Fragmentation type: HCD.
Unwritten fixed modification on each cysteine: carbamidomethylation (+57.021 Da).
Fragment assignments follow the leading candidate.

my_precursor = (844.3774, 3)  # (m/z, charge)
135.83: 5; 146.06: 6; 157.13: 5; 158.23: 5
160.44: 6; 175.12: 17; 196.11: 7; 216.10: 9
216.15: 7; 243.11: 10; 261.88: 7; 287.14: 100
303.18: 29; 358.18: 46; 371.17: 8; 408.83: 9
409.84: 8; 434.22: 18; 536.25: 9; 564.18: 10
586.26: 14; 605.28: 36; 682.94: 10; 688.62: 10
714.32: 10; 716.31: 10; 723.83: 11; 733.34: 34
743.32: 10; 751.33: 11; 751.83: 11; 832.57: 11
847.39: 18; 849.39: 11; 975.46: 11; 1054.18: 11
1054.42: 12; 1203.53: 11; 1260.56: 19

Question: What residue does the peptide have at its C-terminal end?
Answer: Arginine (R).

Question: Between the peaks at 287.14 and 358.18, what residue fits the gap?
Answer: The interval measures 71.04 and matches alanine (A), residue mass 71.04.

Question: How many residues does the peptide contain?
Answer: Number of residues: 23.

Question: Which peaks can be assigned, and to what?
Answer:
- 287.14: b2
- 358.18: b3
- 605.28: y5
- 733.34: y6
- 303.18: y2
- 1260.56: y11
- 847.39: y7
- 434.22: y3
- 175.12: y1
- 751.83: y14^2 isotope
- 1203.53: y10
- 975.46: y8
- 751.33: y14^2
- 243.11: int QN
- 716.31: y6-NH3
- 714.32: y13-NH3^2
- 216.10: int SQ
- 371.17: int QQN
- 146.06: a1

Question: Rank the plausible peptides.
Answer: [Acetyl]-MLASQQNQSGPSGNNQNQGNMQR
Posterior probability: 0.99

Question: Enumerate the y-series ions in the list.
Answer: y1, y2, y3, y5, y6, y7, y8, y10, y11 and y14.

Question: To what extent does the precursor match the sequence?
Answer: Calculation gives m/z 844.3752, hence an error of +2.6 ppm.

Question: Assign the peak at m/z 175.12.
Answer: The peak at m/z 175.12 comes from y1, that is, the last residue (R), charge 1+.